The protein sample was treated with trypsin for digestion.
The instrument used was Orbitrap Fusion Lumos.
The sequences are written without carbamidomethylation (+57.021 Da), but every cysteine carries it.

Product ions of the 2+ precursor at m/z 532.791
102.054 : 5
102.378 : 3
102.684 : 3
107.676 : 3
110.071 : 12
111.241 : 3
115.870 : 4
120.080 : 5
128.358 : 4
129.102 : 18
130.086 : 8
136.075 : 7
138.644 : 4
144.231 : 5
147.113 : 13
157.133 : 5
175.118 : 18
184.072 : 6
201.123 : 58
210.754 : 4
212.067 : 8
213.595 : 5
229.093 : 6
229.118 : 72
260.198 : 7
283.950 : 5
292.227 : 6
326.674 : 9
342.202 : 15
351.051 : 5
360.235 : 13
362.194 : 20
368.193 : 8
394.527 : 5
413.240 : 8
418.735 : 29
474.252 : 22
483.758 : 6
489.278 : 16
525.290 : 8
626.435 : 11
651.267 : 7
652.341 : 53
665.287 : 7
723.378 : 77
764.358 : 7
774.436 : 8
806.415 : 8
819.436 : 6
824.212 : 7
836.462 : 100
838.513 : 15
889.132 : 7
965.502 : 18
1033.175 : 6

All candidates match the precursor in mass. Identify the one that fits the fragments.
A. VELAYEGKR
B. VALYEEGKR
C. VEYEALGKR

VELAYEGKR, choice A. Ion matches (b and y): 13 for A, 4 for B and 6 for C.

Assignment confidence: near certain, 99%
Annotated peaks: 836.462 y7 | 723.378 y6 | 229.118 b2 | 201.123 a2 | 652.341 y5 | 418.735 y7(2+) | 474.252 y8-H2O(2+) | 362.194 y6(2+) | 965.502 y8 | 175.118 y1 | 489.278 y4 | 342.202 b3 | 360.235 y3 | 326.674 y5(2+) | 413.240 b4 | 136.075 Imm-Y | 819.436 y7-NH3 | 102.054 Imm-E